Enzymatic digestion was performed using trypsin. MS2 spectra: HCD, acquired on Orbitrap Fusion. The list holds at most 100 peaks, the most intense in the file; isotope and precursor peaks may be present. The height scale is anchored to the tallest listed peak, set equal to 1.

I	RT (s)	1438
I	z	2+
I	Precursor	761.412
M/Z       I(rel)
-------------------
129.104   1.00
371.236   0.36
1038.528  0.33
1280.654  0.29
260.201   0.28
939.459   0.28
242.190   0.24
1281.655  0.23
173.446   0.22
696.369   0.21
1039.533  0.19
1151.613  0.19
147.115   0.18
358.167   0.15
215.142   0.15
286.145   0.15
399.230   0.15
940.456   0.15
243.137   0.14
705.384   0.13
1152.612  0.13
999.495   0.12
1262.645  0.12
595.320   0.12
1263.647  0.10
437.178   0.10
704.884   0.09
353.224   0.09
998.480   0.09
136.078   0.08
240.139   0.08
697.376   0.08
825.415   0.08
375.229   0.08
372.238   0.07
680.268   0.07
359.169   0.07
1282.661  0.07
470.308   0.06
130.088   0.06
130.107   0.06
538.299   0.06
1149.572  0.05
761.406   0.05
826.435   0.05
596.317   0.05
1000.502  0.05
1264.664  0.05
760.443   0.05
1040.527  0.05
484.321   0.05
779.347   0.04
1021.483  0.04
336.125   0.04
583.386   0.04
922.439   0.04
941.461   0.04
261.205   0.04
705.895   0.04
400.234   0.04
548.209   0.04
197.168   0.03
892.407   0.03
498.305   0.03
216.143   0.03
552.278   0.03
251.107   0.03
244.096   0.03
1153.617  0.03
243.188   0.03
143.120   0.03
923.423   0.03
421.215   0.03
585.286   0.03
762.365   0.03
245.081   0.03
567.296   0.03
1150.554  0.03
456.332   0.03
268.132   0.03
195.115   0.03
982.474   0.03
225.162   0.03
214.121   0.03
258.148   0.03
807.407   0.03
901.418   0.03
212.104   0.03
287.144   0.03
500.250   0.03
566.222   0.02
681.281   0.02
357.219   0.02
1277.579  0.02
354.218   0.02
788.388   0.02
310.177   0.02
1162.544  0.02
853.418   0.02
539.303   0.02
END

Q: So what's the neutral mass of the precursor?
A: 1520.809 Da, which is the difference m/z − 1.00728 multiplied by 2.

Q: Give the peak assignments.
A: 129.104 y1-H2O; 130.088 y1-NH3; 130.107 y1-H2O M+1; 136.078 imm Y; 147.115 y1; 214.121 int(VN); 215.142 int(EI-CO); 216.143 int(EI-CO) M+1; 225.162 b2-NH3; 240.139 int(KE-H2O); 242.190 b2; 243.137 int(EI); 244.096 int(NE); 258.148 int(KE); 260.201 y2; 261.205 y2 M+1; 336.125 int(GYD); 353.224 b3-H2O; 357.219 y3-H2O; 371.236 b3; 372.238 b3 M+1; 375.229 y3; 470.308 int(KEIV); 484.321 b4; 538.299 y4; 539.303 y4 M+1; 583.386 b5; 595.320 y5; 596.317 y5 M+1; 696.369 y6; 697.376 y6 M+1; 704.884 y12++; 705.384 y12++ M+1; 807.407 y7-H2O; 825.415 y7; 922.439 y8-NH3; 939.459 y8; 940.456 y8 M+1; 941.461 y8 M+2; 1038.528 y9; 1039.533 y9 M+1; 1151.613 y10; 1152.612 y10 M+1; 1153.617 y10 M+2; 1262.645 b11; 1263.647 b11 M+1; 1280.654 y11; 1281.655 y11 M+1; 1282.661 y11 M+2

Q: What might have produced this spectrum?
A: IKEIVNETGYDIK
Confidence: high

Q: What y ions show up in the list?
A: y1, y2, y3, y4, y5, y6, y7, y8, y9, y10, y11 and y12.